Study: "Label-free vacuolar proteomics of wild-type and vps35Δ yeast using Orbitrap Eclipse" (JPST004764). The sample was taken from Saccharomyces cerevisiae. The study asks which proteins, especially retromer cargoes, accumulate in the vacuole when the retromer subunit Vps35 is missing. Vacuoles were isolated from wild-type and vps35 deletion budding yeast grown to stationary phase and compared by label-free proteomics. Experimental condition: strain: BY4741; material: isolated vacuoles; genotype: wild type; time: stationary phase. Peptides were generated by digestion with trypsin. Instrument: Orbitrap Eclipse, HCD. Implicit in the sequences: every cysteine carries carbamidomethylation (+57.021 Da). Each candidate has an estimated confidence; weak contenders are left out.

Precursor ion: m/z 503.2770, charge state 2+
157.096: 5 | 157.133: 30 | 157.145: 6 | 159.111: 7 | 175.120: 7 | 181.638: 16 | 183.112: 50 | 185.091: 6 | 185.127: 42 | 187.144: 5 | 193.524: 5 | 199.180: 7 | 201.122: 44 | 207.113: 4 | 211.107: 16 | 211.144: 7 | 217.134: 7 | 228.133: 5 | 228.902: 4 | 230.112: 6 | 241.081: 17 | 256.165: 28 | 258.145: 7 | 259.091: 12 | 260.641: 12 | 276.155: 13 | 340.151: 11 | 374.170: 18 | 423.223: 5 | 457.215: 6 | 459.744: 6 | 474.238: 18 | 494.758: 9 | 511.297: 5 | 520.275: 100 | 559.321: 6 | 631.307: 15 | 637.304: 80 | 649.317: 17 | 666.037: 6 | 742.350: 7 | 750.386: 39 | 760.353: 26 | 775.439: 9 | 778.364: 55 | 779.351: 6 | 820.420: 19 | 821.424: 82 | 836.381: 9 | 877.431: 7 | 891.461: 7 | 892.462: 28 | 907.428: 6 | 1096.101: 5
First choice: LAALYNNAR [very strong]
PTMs: none; Intensity explained: 38%; Cleavages seen: 6 of 8; Protein's organism: Saccharomyces cerevisiae; Order not shown by the fragments: N6-A8
Fragment assignments: a2 = 157.13 | y1 = 175.12 | b2 = 185.13 | b3 = 256.17 | y4-17 = 457.22 | y4 = 474.24 | precursor-17^2+ = 494.76 | y5 = 637.30 | y6 = 750.39 | y7 = 821.42 | y8 = 892.46